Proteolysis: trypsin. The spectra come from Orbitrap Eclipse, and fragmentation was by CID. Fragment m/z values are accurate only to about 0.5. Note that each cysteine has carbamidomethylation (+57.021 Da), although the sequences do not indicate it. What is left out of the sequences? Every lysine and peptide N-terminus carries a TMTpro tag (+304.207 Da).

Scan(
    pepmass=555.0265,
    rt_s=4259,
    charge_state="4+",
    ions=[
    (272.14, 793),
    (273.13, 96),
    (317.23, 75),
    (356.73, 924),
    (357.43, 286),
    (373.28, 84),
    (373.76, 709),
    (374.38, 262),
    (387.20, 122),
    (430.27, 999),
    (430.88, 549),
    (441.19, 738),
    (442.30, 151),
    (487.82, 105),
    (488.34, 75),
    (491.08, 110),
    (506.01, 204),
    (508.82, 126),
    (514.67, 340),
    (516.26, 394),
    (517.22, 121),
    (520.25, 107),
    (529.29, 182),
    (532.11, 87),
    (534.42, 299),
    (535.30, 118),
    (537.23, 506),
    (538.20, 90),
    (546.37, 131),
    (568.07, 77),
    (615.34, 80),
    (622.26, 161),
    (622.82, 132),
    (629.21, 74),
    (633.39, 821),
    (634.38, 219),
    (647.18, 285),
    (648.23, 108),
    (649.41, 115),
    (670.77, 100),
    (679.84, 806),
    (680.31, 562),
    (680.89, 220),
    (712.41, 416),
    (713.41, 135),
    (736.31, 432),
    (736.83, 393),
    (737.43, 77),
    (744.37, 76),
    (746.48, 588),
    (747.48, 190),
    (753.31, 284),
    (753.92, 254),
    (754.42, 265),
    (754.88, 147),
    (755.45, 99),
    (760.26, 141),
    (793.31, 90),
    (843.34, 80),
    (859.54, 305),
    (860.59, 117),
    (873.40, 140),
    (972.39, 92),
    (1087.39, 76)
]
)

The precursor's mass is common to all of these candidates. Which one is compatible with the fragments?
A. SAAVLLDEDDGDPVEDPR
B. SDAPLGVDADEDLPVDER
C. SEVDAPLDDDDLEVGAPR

A, which is SAAVLLDEDDGDPVEDPR. Matched b and y ion counts: 15 for A, 4 for B and 1 for C.

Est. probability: 0.99
Annotated peaks: y6++ = 356.73; b4 = 633.39; y12++ = 679.84; y2 = 272.14; b5 = 746.48; y13++ = 736.31; y6 = 712.41; y4 = 516.26; b6 = 859.54; b3 = 534.42; b12++ = 753.31; b4 isotope = 634.38; b5 isotope = 747.48; y11++ = 622.26; y6 isotope = 713.41; y3 = 387.20; y4 isotope = 517.22; b3 isotope = 535.30; b6 isotope = 860.59; y5 = 615.34; b12-H2O++ = 744.37; b4++ = 317.23